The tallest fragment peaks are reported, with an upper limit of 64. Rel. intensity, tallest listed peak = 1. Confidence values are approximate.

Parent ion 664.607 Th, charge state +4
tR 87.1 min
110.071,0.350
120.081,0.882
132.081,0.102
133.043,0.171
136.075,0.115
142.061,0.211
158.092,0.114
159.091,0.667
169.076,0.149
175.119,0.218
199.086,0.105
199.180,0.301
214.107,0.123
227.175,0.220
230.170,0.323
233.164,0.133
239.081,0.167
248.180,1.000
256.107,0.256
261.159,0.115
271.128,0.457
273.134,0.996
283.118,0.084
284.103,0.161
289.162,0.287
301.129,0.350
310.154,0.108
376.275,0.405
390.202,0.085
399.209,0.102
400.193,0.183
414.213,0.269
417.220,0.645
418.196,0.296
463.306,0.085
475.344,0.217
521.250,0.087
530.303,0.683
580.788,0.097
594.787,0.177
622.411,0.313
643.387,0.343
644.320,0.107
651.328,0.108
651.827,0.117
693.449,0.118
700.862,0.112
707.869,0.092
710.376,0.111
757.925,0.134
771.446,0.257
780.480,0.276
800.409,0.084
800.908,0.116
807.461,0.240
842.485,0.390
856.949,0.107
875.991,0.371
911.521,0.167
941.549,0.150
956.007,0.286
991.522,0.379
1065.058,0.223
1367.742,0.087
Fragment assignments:
175.119: y1 +R
289.162: y3 +GG
417.220: y4 +Q
530.303: y5 +I
771.446: y7 +QL
842.485: y8 +A
941.549: y9 +V
158.092: y1-NH3
399.209: y4-H2O
400.193: y4-NH3
110.071: immonium H
120.081: immonium F
133.043: immonium C(cam)
159.091: immonium W
230.170: whole tag
Sequence: (tmt)-NWLLFAC(cam)HVTNEVAQLIQGGR
Assignment confidence: probable, 90%
Formula: C116[13C]4H188N33[15N]O32S
Monoisotopic mass: 2654.3954 Da
Bond coverage: 7 of 20
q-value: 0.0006
Protein match: Mitochondrial pyruvate carrier 1 (Mpc1, P63030)
Protein positions: 77-97
Species: Mus musculus
Order not fixed by the main ion series: N1-E12, Q15-L16

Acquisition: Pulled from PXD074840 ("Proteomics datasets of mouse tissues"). The material is from Mus musculus. Recorded for this sample: strain: C57BL/6N; sex: male and female mixed in TMT set. Protein digestion was performed with trypsin. The spectra come from Orbitrap Exploris 240, and fragmentation was by HCD.